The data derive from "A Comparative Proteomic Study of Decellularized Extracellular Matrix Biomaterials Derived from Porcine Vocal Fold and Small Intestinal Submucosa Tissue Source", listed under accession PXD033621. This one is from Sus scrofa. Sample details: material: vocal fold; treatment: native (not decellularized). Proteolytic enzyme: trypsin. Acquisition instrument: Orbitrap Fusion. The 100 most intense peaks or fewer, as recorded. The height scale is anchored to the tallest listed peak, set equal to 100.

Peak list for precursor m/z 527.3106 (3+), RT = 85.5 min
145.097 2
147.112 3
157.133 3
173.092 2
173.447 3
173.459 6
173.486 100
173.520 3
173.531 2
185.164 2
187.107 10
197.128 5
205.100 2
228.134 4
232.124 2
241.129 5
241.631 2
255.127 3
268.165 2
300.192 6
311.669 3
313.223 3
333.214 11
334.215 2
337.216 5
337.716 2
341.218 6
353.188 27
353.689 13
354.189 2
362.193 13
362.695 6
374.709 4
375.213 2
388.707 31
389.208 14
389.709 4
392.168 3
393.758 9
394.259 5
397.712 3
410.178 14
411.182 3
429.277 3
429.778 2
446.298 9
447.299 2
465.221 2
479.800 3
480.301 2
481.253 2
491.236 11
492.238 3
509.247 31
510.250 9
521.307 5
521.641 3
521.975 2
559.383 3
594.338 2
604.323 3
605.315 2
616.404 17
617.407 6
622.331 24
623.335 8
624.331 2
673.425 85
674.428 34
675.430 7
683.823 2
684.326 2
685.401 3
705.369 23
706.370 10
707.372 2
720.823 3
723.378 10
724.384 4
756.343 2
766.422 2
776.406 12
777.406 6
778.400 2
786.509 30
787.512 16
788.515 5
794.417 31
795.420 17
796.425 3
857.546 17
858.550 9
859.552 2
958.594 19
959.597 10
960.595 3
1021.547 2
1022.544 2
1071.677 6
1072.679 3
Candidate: HGNTVLTALGGILK[+58.0055]K (prob. 70%)
Explained peaks: [(673.425, "y6+"), (674.428, "y6+ 13C"), (794.417, "b8+"), (509.247, "b5+"), (388.707, "b8-H2O++"), (786.509, "y7+"), (353.188, "b7-H2O++"), (622.331, "b6+"), (705.369, "b7-H2O+"), (958.594, "y9+"), (857.546, "y8+"), (795.420, "b8+ 13C"), (616.404, "y5+"), (787.512, "y7+ 13C"), (410.178, "b4+"), (389.208, "b8-H2O++ 13C"), (362.193, "b7++"), (353.689, "b7-H2O++ 13C"), (776.406, "b8-H2O+"), (333.214, "y2+"), (491.236, "b5-H2O+"), (723.378, "b7+"), (706.370, "b7-H2O+ 13C"), (959.597, "y9+ 13C"), (446.298, "y3+"), (393.758, "y7++"), (858.550, "y8+ 13C"), (510.250, "b5+ 13C"), (623.335, "b6+ 13C"), (675.430, "y6+ 13C2"), (777.406, "b8-H2O+ 13C"), (300.192, "y5-NH3++"), (1071.677, "y10+"), (617.407, "y5+ 13C"), (362.695, "b7++ 13C"), (341.218, "internal LGGI"), (394.259, "y7++ 13C"), (337.216, "y6++"), (521.307, "p-H2O+++"), (788.515, "y7+ 13C2"), (724.384, "b7+ 13C"), (389.709, "b8-H2O++ 13C2"), (228.134, "internal LGG"), (311.669, "b6++"), (521.641, "p-H2O+++ 13C"), (1072.679, "y10+ 13C"), (392.168, "b4-H2O+"), (479.800, "y9++"), (411.182, "b4+ 13C"), (255.127, "b5++"), (604.323, "b6-H2O+"), (429.277, "y8++"), (147.112, "y1+"), (559.383, "y4+"), (796.425, "b8+ 13C2"), (397.712, "b8++"), (960.595, "y9+ 13C2"), (492.238, "b5-H2O+ 13C"), (1021.547, "b11+"), (480.301, "y9++ 13C"), (334.215, "y2+ 13C"), (354.189, "b7-H2O++ 13C2"), (594.338, "a6+"), (173.092, "internal TA"), (145.097, "internal TA-CO"), (481.253, "a5+"), (766.422, "a8+"), (859.552, "y8+ 13C2"), (447.299, "y3+ 13C"), (707.372, "b7-H2O+ 13C2"), (521.975, "p-H2O+++ 13C2"), (337.716, "y6++ 13C"), (429.778, "y8++ 13C"), (1022.544, "b11+ 13C")]